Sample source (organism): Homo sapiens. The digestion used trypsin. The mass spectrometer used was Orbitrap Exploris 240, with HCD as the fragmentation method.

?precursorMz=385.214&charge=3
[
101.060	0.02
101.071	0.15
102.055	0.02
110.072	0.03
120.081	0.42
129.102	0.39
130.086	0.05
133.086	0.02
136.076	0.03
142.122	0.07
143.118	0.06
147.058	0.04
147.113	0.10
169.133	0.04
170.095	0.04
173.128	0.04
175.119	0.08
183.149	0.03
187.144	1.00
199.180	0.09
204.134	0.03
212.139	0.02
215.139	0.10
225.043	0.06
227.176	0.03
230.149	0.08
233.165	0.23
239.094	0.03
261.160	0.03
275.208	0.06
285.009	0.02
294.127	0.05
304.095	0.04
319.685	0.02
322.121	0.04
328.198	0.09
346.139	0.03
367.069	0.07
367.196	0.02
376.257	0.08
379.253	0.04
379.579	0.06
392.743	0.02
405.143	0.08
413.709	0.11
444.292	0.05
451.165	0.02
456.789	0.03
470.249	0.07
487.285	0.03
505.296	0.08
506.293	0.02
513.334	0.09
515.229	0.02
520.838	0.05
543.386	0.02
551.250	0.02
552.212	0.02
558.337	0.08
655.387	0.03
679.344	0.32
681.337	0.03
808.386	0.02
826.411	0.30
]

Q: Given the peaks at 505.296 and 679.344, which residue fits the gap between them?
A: The separation is 174.048, consistent with cysteine (C) with propionamide at residue mass 174.046.

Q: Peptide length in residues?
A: 9 residues in total.

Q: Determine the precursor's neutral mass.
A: Computed: 1152.620 Da. Method: (m/z − 1.00728) × 3.

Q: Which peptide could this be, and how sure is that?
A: TIIFC(+71.04)ETKK, probability 0.90

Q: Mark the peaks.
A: 147.11 -> y1 +K | 275.21 -> y2 +K | 376.26 -> y3 +T | 505.30 -> y4 +E | 679.34 -> y5 +C(+71.04) | 826.41 -> y6 +F | 413.71 -> y6 2+ | 470.25 -> y7 2+ +I | 215.14 -> b2 +TI | 129.10 -> y1-H2O | 130.09 -> y1-NH3 | 487.29 -> y4-H2O | 187.14 -> a2 | 199.18 -> int. II-CO | 212.14 -> int. TK-H2O | 227.18 -> int. II | 230.15 -> int. TK | 233.17 -> int. IF-CO | 261.16 -> int. IF | 294.13 -> int. FC(+71.04)-CO | 304.10 -> int. C(+71.04)E | 322.12 -> int. FC(+71.04) | 405.14 -> int. C(+71.04)ET | 451.17 -> int. FC(+71.04)E | 552.21 -> int. FC(+71.04)ET | 102.06 -> imm. E | 120.08 -> imm. F

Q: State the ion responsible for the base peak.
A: m/z 187.144 = a2; the first 2 residues (TI), charge 1+, minus CO.

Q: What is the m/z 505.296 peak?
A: The annotation at m/z 505.296 is y4, which stands for the last 4 residues (ETKK), charge 1+.

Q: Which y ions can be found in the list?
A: y1, y2, y3, y4, y5, y6 and y7.